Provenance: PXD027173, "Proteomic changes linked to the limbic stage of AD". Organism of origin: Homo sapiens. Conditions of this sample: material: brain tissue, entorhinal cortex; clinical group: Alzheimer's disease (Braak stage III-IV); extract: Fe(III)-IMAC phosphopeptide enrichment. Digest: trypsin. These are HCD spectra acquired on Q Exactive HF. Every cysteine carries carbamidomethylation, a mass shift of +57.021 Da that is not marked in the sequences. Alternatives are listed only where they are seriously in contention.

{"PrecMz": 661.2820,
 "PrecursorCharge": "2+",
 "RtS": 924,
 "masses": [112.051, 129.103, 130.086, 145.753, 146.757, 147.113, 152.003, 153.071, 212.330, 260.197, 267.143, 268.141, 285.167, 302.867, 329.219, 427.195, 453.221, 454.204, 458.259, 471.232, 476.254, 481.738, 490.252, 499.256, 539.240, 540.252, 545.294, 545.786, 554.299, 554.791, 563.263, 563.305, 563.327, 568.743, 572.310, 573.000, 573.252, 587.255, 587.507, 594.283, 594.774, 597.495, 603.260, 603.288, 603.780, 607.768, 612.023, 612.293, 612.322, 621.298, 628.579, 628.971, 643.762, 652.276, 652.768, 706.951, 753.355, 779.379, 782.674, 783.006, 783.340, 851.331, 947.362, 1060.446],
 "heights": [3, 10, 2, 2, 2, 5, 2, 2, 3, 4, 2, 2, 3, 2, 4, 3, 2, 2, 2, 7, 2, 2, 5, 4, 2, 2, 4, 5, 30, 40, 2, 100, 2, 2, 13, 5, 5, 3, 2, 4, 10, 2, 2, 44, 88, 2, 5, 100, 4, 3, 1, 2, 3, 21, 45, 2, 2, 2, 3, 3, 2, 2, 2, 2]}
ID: QRADS(ph)KES(ph)LK
Estimated confidence: 99%
Modified residues: phosphorylation on S5 and phosphorylation on S8
Monoisotopic mass: 1320.5476 Da
Bonds covered: 5 of 9
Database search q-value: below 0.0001
From protein: Microtubule-associated protein 1A (MAP1A, P78559)
Precursor neutral mass: 1320.549 Da
Order taken from the database: Q1-R2, A3-D4, S5-E7
Annotation: y1-H2O (129.103); y1-NH3 (130.086); y1 (147.113); y2 (260.197); b2-NH3 (268.141); b2 (285.167); y3-H3PO4 (329.219); y3 (427.195); b4-H2O (453.221); b4-NH3 (454.204); y4-H3PO4 (458.259); b4 (471.232); b9-H3PO4(2+) (539.240); b5-H3PO4 (540.252); parent-H3PO4(2+) (612.293); parent-H2O(2+) (652.276); parent-NH3(2+) (652.768); y6-H3PO4 (753.355); y6 (851.331)